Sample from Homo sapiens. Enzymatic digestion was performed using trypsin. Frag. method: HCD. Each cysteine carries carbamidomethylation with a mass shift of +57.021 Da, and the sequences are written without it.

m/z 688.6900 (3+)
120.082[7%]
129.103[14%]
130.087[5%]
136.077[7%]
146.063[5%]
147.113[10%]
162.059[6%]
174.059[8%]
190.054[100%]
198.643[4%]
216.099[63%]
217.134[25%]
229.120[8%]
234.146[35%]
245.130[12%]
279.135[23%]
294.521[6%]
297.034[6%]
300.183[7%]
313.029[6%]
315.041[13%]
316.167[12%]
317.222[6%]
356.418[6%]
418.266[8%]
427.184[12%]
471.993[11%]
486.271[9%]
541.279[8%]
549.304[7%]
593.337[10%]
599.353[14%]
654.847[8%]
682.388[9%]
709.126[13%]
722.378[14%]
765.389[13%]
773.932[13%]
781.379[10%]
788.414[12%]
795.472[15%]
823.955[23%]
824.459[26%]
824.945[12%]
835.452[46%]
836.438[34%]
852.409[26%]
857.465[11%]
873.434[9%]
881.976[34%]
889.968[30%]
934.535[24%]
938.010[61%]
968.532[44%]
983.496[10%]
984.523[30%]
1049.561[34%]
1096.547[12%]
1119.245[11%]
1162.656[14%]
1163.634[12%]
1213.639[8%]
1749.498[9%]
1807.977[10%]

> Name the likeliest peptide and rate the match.
(+42.01)-M(+15.99)IDTLRPVPFASEMAISK, probability 99%

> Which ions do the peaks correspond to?
* 120.082 = F immonium
* 129.103 = y1-H2O
* 130.087 = y1-NH3
* 147.113 = y1
* 162.059 = a1
* 190.054 = b1
* 234.146 = y2
* 316.167 = internal PFA
* 418.266 = y4
* 486.271 = internal DTLR
* 549.304 = y5
* 765.389 = y7
* 823.955 = y15²⁺
* 824.459 = y15²⁺ iso1
* 938.010 = y17²⁺
* 983.496 = y9
* 984.523 = b8

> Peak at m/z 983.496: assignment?
m/z 983.496 is labelled y9, which refers to the last 9 residues (FASEMAISK), charge 1+.

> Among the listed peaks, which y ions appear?
y1, y2, y4, y5, y7, y9, y15 and y17.